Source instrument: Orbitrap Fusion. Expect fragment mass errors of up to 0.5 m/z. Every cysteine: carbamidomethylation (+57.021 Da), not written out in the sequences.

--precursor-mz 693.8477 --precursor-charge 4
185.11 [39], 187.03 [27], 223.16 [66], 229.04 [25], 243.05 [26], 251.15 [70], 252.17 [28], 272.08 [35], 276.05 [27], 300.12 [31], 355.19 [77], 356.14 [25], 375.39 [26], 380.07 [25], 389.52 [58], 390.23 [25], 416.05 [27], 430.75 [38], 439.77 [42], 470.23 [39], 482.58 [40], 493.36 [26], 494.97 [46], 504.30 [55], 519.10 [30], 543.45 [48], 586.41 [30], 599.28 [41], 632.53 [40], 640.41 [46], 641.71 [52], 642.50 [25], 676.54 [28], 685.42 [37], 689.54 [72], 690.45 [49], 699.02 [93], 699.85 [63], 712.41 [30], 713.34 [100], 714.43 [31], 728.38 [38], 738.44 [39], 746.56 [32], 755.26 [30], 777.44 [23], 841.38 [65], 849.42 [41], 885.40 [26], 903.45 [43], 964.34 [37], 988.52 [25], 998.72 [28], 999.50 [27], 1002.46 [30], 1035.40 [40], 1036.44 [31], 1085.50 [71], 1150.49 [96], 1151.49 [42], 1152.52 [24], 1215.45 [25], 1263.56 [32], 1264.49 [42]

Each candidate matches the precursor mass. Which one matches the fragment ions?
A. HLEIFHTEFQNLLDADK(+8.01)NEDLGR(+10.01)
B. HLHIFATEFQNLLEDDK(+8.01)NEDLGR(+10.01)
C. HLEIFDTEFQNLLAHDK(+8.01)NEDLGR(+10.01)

Answer: A (HLEIFHTEFQNLLDADK(+8.01)NEDLGR(+10.01)). b and y ions matched to peaks: 27 for A, 14 for B and 19 for C.

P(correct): 0.99
Ions assigned: 185.11 y1, 223.16 a2, 251.15 b2, 300.12 y5^2, 355.19 y3, 356.14 y3 M+1, 380.07 b3, 439.77 b7^2, 470.23 y4, 493.36 b4, 504.30 b8^2 or b12^3, 599.28 y5, 632.53 y11^2 or y16^3, 640.41 b5, 699.02 b11^2, 713.34 y6, 714.43 y6 M+1, 755.26 b12^2, 777.44 b6, 849.42 y7, 964.34 y8, 998.72 y17^2, 1035.40 y9, 1036.44 y9 M+1, 1150.49 y10, 1151.49 y10 M+1, 1263.56 y11